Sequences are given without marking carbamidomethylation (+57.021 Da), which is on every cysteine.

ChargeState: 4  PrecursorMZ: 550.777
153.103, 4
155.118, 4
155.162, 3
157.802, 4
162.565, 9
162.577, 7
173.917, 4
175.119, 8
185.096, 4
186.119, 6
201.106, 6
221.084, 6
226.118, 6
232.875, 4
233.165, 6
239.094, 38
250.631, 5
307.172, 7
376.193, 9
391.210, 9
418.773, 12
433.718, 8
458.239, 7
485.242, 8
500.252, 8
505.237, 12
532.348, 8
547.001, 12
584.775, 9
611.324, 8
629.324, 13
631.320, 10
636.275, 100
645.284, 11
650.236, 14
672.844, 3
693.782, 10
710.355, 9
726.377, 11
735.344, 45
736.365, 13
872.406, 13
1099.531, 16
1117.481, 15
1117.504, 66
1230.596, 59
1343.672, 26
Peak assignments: y1 at 175.119; y4 at 376.193; y5 at 505.237; y6 at 636.275; y7 at 735.344; y8 at 872.406; y11 at 1117.504; y12 at 1230.596; y13 at 1343.672; b6 at 629.324; b7 at 726.377
Ranking: {"KAADKDPMLLSGTHVMEGSGR": "confident, 99%"}
Elemental formula: C91H154N28O31S2 | Monoisotopic mass: 2199.0776 Da | Explained intensity: 54% | Bonds covered: 11 of 20 | Residues the ladder does not order: K1-D6, S11-T13, G18-G20

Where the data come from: The sample comes from Carassius carassius. Experimental condition: material: brain; extract: phosphopeptides (TiO2 enrichment). Proteins were digested with trypsin. Spectra were acquired on Q Exactive.